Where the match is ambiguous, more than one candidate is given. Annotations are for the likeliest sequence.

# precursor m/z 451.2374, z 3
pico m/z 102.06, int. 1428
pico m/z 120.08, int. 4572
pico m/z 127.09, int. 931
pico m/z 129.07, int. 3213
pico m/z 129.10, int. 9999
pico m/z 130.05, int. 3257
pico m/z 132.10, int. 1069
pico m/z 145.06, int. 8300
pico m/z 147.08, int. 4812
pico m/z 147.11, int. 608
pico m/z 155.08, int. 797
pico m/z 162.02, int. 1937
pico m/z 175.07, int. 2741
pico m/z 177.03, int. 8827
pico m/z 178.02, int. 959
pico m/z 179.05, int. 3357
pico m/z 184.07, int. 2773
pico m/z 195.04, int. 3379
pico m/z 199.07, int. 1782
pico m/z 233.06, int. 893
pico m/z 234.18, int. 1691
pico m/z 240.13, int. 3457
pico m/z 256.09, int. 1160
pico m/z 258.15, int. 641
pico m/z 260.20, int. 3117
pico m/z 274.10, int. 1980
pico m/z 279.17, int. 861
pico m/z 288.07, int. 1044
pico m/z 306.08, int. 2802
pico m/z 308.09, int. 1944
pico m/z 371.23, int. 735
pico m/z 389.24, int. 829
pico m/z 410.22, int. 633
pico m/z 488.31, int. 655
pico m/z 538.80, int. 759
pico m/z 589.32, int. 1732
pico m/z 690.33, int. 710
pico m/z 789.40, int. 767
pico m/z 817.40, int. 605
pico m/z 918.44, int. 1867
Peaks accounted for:
y1 132.10
y2 260.20
y3 389.24
y4 488.31
y9 2+ 538.80
y10 2+ 589.32
b2 175.07
y3-H2O 371.23
a2 147.08
E immonium 102.06
F immonium 120.08
Best hit: SSTGRNFNVEKI
Est. probability: 99%
Elemental formula: C57H94N18O20; Monoisotopic mass: 1350.6892 Da; Error: +0.9 ppm; Explained intensity: 24%; Backbone bonds with an ion: 6 of 11; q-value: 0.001; Neutral mass: 1350.690 Da; Order not fixed by the main ion series: G4-N8

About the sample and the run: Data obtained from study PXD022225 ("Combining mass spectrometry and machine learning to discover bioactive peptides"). Sample from Mus musculus. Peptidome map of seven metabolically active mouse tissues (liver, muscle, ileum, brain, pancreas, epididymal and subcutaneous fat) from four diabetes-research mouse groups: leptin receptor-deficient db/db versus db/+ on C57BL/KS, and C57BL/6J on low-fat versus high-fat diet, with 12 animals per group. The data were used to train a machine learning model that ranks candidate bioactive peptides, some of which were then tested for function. Protease digestion: not performed. The method of fragmentation was HCD.